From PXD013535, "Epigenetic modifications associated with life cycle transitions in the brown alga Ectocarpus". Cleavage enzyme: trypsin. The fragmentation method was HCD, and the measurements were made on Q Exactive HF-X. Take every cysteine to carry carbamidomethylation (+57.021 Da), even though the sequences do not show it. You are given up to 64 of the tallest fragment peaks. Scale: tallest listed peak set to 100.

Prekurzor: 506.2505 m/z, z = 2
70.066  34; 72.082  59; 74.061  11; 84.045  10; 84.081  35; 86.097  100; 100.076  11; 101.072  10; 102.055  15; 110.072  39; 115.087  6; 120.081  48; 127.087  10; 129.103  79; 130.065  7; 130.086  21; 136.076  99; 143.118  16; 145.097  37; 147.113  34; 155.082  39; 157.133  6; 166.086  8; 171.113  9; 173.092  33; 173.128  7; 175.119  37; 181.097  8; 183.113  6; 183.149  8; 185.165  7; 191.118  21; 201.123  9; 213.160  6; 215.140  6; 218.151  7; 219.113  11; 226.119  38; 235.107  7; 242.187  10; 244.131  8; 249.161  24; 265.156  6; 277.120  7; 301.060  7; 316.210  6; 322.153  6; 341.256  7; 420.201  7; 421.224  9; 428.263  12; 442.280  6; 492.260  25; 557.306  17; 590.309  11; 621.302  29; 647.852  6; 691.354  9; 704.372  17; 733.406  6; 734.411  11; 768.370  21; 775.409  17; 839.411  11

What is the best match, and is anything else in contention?
ATAFEAVM[+15.9949]R
Estimated confidence: 99%
Next best: none close

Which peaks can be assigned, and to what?
immonium V 72.082
immonium T 74.061
immonium E-18 84.045
immonium E 102.055
immonium F 120.081
a2 145.097
b2-18 155.082
b2 173.092
y1 175.119
b3-18 226.119
b3 244.131
y2 322.153
y3 421.224
y4-64 428.263
y4 492.260
y5-64 557.306
y5 621.302
y6-64 704.372
y6 768.370
y7-64 775.409
y7 839.411

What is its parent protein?
Uncharacterized protein (Esi_0193_0019, D7FPJ3), residues 545 to 553.

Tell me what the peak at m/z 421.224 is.
The peak at m/z 421.224 comes from y3, that is, the last 3 residues (VMR), charge 1+.

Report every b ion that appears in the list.
b2 and b3.

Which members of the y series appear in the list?
y1, y2, y3, y4, y5, y6 and y7.